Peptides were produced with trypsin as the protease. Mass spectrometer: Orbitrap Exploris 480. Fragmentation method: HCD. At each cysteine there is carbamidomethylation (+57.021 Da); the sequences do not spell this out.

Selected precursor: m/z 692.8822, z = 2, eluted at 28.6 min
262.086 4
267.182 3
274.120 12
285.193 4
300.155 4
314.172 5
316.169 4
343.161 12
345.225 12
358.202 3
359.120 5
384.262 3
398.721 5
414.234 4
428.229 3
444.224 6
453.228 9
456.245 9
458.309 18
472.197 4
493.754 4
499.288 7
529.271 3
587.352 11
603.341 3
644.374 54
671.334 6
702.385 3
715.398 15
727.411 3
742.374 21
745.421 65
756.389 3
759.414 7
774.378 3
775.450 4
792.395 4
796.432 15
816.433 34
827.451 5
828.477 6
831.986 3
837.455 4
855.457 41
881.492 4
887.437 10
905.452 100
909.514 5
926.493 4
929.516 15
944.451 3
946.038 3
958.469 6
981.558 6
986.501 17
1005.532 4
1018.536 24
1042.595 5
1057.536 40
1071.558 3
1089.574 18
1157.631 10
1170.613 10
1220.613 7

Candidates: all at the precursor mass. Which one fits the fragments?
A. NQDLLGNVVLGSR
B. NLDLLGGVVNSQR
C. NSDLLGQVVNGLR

B, which is NLDLLGGVVNSQR. The b and y ions that match come to 0 for A, 9 for B and 2 for C.

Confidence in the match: 0.99
Peak assignments: 702.385 (y6), 759.414 (y7 +G), 816.433 (y8 +G), 929.516 (y9 +L), 1042.595 (y10 +L), 1157.631 (y11 +D), 343.161 (b3 +NLD), 456.245 (b4 +L), 881.492 (b9), 742.374 (y7-NH3)
Probable co-eluting peptide: GKVVDGDAIMAICTGELVAR (3+), giving 285.193 (b3), 345.225 (y3), 384.262 (b4), 458.309 (y4), 499.288 (b5), 587.352 (y5), 644.374 (y6), 671.334 (b7), 745.421 (y7), 855.457 (b9), 905.452 (y8), 986.501 (b10), 1018.536 (y9), 1057.536 (b11), 1089.574 (y10), 1170.613 (b12), 1220.613 (y11)